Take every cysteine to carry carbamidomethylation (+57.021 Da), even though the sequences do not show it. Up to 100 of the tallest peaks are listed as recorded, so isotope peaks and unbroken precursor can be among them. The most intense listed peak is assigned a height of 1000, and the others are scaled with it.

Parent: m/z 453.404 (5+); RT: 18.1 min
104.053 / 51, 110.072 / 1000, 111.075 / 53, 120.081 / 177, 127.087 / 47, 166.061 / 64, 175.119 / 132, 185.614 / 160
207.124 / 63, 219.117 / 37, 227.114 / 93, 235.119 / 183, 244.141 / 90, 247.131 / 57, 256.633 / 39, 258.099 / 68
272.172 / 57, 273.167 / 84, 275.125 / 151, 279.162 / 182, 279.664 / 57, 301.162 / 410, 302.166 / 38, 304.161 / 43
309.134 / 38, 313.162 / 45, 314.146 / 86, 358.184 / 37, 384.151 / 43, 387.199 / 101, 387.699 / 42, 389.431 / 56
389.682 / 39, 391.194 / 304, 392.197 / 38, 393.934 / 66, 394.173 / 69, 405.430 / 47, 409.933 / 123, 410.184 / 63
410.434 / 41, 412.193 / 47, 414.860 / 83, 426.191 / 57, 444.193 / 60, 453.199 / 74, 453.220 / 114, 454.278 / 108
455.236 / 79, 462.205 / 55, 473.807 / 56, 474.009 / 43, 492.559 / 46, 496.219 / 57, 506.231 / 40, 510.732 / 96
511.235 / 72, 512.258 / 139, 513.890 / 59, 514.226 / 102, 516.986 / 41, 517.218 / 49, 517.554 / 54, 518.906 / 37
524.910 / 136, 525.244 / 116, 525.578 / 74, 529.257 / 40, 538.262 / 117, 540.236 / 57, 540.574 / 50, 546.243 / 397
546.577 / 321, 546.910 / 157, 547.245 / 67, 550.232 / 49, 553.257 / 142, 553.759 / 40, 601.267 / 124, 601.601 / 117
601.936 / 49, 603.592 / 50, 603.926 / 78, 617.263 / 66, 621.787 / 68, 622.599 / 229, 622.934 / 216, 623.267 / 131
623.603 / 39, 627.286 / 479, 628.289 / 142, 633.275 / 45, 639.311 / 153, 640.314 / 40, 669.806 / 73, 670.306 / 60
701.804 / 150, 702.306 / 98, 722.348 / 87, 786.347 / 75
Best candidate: SRGPGGDPHHMNPHM(ox)TFSER [firm, 99%]
Modified residues: oxidation on M15 | Molecular formula: C93H139N33O30S2 | Calculated monoisotopic mass: 2261.9807 Da | Explained intensity: 67% | Bond coverage: 17 of 19 | Protein: Transcription factor 20 (TCF20, Q9UGU0) | Position in protein: 1023-1042 | Neutral mass: 2261.984 Da | Stretches of unproven order: S1-R2, M11-N12
Assignments: imm. M (104.053); imm. H (110.072); imm. H iso1 (111.075); imm. F (120.081); y1 (175.119); int PH-CO (207.124); b5-H2O²⁺ (219.117); b2-NH3 (227.114); int PH (235.119); b2 (244.141); int HH-CO (247.131); b6²⁺ (256.633); a3 (273.167); int HH (275.125); b3 (301.162); b3 iso1 (302.166); y2 (304.161); b7²⁺ (314.146); y3 (391.194); y3 iso1 (392.197); b5 (455.236); y7²⁺ (462.205); y8²⁺ (510.732); y8²⁺ iso1 (511.235); b6 (512.258); y12³⁺ (513.890); y12³⁺ iso1 (514.226); y4 (538.262); y13³⁺ (546.243); y13³⁺ iso1 (546.577); y13³⁺ iso2 (546.910); y13³⁺ iso3 (547.245); y15³⁺ (603.592); y15³⁺ iso1 (603.926); int PHHMN (617.263); y16³⁺ (622.599); y16³⁺ iso1 (622.934); y16³⁺ iso2 (623.267); y16³⁺ iso3 (623.603); b7 (627.286); b7 iso1 (628.289); y10²⁺ (633.275); y5 (639.311); y5 iso1 (640.314); y11-CH4SO²⁺ (669.806); y11-CH4SO²⁺ iso1 (670.306); y11²⁺ (701.804); y11²⁺ iso1 (702.306); y6-CH4SO (722.348); y6 (786.347)

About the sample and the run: Sample species: Homo sapiens. The sample: strain: U2OS; material: cells; method: Q Exactive HF; fraction: F3. Digestion was done with trypsin. Fragmentation mode: HCD.